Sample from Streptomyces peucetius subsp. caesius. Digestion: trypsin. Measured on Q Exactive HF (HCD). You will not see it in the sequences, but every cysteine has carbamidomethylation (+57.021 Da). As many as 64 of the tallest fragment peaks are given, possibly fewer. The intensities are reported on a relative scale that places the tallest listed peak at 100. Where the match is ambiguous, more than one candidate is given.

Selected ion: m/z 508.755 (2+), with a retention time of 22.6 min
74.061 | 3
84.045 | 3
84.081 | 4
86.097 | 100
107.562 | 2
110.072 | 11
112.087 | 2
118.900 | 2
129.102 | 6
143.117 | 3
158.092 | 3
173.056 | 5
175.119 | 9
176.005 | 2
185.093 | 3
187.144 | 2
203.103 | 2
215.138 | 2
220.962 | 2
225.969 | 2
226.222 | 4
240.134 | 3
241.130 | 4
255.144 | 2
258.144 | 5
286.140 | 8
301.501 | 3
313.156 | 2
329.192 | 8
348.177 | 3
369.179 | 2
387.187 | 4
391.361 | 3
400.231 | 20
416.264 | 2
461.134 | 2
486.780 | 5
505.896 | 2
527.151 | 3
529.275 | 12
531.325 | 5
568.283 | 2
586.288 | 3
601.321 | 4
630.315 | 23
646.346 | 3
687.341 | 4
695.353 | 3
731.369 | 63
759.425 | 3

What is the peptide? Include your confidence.
  N[Deamidated]GITTEAGPR, 0.98

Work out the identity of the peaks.
74.061 is immonium T, 84.045 is immonium E-H2O, 86.097 is immonium L/I, 112.087 is immonium R-NH3, 158.092 is y1-NH3, 173.056 is b2, 175.119 is y1, 185.093 is TT-H2O internal, 187.144 is IT-CO internal, 203.103 is TT internal, 215.138 is IT internal, 255.144 is y2-NH3, 258.144 is a3, 286.140 is b3, 329.192 is y3, 369.179 is b4-H2O, 387.187 is b4, 400.231 is y4, 529.275 is y5, 630.315 is y6, 731.369 is y7

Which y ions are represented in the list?
y1, y3, y4, y5, y6 and y7.

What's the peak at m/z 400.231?
The identity of the m/z 400.231 peak is y4: the last 4 residues (AGPR), charge 1+.

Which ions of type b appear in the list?
b2, b3 and b4.